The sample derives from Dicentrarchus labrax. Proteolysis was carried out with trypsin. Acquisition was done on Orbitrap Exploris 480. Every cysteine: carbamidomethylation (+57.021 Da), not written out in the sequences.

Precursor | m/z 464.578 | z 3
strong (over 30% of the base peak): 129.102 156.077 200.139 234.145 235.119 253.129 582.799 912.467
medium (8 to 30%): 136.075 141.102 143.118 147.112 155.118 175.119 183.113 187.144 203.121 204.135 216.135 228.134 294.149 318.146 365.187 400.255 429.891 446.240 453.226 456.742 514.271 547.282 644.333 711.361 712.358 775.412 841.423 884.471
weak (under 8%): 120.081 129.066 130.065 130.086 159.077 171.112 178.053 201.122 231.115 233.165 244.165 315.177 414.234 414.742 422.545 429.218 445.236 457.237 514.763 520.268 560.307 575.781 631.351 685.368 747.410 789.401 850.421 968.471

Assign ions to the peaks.
ion	m/z
immonium Y	136.075
y1+	156.077
a2+	200.139
b2+	228.134
y2-H2O+	235.119
y2+	253.129
internal ASR	315.177
y9+++	365.187
y9++	547.282
y10++	582.799
y7+	850.421

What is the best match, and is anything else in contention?
NIASRPYSIHPH - 0.99